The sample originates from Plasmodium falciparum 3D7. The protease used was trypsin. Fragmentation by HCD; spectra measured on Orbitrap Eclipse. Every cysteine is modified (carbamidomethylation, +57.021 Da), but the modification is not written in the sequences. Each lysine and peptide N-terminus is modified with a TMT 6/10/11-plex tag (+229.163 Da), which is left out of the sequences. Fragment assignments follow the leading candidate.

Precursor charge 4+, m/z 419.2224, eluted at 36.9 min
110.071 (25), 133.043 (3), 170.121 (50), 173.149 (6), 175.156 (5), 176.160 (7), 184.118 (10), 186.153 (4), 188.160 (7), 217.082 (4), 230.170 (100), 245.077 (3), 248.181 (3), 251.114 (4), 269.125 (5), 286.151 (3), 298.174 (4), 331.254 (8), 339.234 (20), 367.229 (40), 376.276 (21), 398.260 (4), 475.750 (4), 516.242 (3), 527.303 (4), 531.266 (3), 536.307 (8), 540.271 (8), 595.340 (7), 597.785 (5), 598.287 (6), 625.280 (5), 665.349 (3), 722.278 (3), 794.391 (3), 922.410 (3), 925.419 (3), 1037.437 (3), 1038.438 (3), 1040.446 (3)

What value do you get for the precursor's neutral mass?
A neutral mass of 1672.860 Da follows from (m/z − 1.00728) × 4.

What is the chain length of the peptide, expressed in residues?
9 residues long.

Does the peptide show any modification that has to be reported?
The answer is no.

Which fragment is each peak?
y1 +K (376.276); y2 +C (536.307); y3 +E (665.349); y4 +E (794.391); y5²⁺ +R (475.750); y6²⁺ +E (540.271); y7²⁺ +D (597.785); b1 +H (367.229); b1²⁺ (184.118); b3 +LD (595.340); b3²⁺ (298.174); y6-H2O²⁺ (531.266); a1 (339.234); imm. H (110.071); imm. C(cam) (133.043); whole tag (230.170); y7²⁺ iso1 (598.287)

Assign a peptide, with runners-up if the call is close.
HLDEREECK
Certainty: 99%

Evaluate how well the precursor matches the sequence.
The error is -0.2 ppm relative to the theoretical m/z of 419.2225.

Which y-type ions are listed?
y1, y2, y3, y4, y5, y6 and y7.

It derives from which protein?
Merozoite surface protein 1 (MSP1, Q8I0U8), residues 1627 to 1635.